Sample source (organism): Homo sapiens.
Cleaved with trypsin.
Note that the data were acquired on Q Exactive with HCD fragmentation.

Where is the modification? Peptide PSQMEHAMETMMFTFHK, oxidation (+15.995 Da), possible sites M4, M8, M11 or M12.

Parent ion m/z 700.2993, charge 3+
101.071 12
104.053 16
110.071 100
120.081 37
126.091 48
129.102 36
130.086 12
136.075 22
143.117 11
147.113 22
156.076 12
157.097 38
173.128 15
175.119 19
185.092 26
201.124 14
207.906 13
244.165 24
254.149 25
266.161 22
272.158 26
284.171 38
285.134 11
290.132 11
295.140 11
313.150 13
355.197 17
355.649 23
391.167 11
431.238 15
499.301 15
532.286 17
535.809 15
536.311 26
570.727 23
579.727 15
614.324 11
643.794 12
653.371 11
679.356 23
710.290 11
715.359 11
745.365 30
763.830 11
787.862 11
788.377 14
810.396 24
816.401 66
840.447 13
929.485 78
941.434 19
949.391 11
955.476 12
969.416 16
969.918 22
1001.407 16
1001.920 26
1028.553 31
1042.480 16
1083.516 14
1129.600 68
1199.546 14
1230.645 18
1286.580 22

Putting the modification on M8 matches b(10)²⁺ at 579.727, y(7) at 941.434 and y(8) at 1042.480; putting it on M11 does not. Ion(s) b(6)²⁺ at 355.649, b(6) at 710.290 and y(12)²⁺ at 763.830: match for M8, no match for M4. Localization to M8 is in line with y(6) at 810.396, y(7) at 941.434 and y(8) at 1042.480; localization to M12 is not. Answer: M8 (PSQMEHAM(ox)ETMMFTFHK).

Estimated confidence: 0.99
Annotation: 101.07: imm. Q | 104.05: imm. M | 110.07: imm. H | 120.08: imm. F | 129.10: y(1)-H2O | 130.09: y(1)-NH3 | 147.11: y(1) | 157.10: a(2) | 185.09: b(2) | 266.16: y(2)-H2O | 284.17: y(2) | 295.14: b(3)-H2O | 313.15: b(3) | 355.65: b(6)²⁺ | 391.17: b(7)²⁺ | 431.24: y(3) | 532.29: y(4) | 570.73: b(10)-H2O²⁺ | 579.73: b(10)²⁺ | 679.36: y(5) | 710.29: b(6) | 763.83: y(12)²⁺ | 810.40: y(6) | 941.43: y(7) | 949.39: y(15)-NH3²⁺ | 969.42: y(16)-CH4SO²⁺ | 969.92: y(16)-CH4SO²⁺ 13C | 1001.41: y(16)²⁺ | 1042.48: y(8)